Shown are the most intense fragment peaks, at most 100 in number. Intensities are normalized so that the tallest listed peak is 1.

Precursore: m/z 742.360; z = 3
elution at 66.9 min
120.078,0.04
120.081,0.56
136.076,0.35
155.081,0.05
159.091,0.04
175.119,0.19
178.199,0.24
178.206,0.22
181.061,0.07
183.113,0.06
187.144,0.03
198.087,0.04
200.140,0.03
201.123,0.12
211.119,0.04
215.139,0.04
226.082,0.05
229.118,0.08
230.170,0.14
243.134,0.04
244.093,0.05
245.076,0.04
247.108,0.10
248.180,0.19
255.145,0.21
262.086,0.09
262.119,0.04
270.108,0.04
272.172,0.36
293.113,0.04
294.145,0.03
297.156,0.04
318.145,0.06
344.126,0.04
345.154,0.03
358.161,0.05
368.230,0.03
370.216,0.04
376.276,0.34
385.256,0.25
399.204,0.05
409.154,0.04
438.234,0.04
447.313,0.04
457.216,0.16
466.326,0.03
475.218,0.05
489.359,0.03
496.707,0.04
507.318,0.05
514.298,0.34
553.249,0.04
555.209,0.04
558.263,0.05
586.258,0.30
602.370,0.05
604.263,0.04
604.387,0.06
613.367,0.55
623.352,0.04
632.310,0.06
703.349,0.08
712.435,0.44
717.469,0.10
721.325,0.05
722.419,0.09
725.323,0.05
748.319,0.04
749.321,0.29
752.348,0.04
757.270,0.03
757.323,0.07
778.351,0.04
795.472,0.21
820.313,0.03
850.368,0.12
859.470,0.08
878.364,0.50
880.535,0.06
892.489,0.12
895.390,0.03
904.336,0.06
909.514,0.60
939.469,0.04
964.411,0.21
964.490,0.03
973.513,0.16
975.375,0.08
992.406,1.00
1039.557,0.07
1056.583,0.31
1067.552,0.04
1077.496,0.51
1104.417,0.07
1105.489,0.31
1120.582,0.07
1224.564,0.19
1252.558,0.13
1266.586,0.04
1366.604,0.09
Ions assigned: y(1) 175.12 | y(2) 272.17 | y(3) 385.26 | y(4) 514.30 | y(5) 613.37 | y(6) 712.44 | y(7) 859.47 | y(8) 973.51 | y(9) 1120.58 | b(4) 457.22 | b(5) 586.26 | b(6) 749.32 | b(7) 878.36 | b(8) 992.41 | b(8)++ 496.71 | b(9) 1105.49 | b(9)++ 553.25 | b(10) 1252.56 | b(11) 1366.60 | b(12)++ 757.32 | y(2)-NH3 255.15 | y(3)-NH3 368.23 | y(7)-CH4SO 795.47 | y(8)-CH4SO 909.51 | y(9)-CH4SO 1056.58 | b(2)-NH3 211.12 | b(8)-NH3 975.38 | b(12)-H2O++ 748.32 | a(5) 558.26 | a(6) 721.33 | a(7) 850.37 | a(8) 964.41 | a(9) 1077.50 | a(10) 1224.56 | internal-VE-CO 201.12 | internal-EI-CO 215.14 | internal-EN-H2O 226.08 | internal-VE 229.12 | internal-EI 243.13 | internal-EN 244.09 | internal-DE 245.08 | internal-NM(+15.99) 262.09 | internal-FN 262.12 | internal-EY 293.11 | internal-FNM(+15.99) 409.15 | internal-M(+15.99)VVE 475.22 | immonium F 120.08 | immonium Y 136.08
Best hit: ARNDEYENLFNM(+15.99)VVEIPR
Chance of being right: 0.99
Other candidates: nothing close
Mods: oxidation on M12; Calculated mass: 2224.0583 Da; Bond coverage: 14 of 17; Protein: Inorganic pyrophosphatase 2, mitochondrial (Ppa2, Q91VM9); Measured neutral mass: 2224.058 Da; Residues whose order the peaks leave open: A1-D4

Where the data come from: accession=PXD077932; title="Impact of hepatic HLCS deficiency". Sample from Mus musculus. Conditions of this sample: run type: fraction series; material: liver; genotype: Hlcs floxed; time: 24 h fasted; tmt mix: eGFP-injected control and iCre-injected Hlcs liver knockout; fraction: 19. Digestion was done with trypsin. Acquisition: HCD on Orbitrap Fusion Lumos.